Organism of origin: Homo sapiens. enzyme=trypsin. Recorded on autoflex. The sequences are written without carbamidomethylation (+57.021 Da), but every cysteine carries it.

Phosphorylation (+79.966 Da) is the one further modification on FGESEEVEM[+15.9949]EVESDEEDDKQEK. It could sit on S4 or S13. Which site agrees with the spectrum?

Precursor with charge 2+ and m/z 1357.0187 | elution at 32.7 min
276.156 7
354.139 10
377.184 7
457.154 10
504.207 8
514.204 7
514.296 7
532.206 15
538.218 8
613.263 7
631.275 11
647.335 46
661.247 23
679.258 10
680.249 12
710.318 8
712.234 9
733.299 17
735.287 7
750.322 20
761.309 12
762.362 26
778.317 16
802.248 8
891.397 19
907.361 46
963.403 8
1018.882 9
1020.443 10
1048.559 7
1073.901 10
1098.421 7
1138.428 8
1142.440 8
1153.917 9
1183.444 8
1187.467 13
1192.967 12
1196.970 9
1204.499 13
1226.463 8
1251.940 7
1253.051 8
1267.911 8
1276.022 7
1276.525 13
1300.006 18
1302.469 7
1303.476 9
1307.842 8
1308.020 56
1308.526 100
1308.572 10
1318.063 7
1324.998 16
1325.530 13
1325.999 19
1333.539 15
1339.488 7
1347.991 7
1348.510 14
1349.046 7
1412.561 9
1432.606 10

The evidence from b6 at 679.258, b7 at 778.317 and b8 at 907.361 fits S13 and not S4. S13 bears the modification, and the peptide is FGESEEVEM[+15.9949]EVES[+79.9663]DEEDDKQEK.

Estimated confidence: 0.99
Fragment matches: 276.156 y2; 647.335 y5; 762.362 y6; 891.397 y7; 1020.443 y8; 1302.469 y10; 679.258 b6; 778.317 b7; 907.361 b8; 1183.444 b10; 514.296 y4-H2O; 1204.499 y10-H3PO4; 1333.539 y11-H3PO4; 1432.606 y12-H3PO4; 1073.901 y17-NH3^2+; 1138.428 y18-NH3^2+; 532.206 b5-H2O; 661.247 b6-H2O; 1308.020 parent-H3PO4^2+; 1347.991 parent-H2O^2+; 1348.510 parent-NH3^2+; 1303.476 y10 isotope; 1308.526 parent-H3PO4^2+ isotope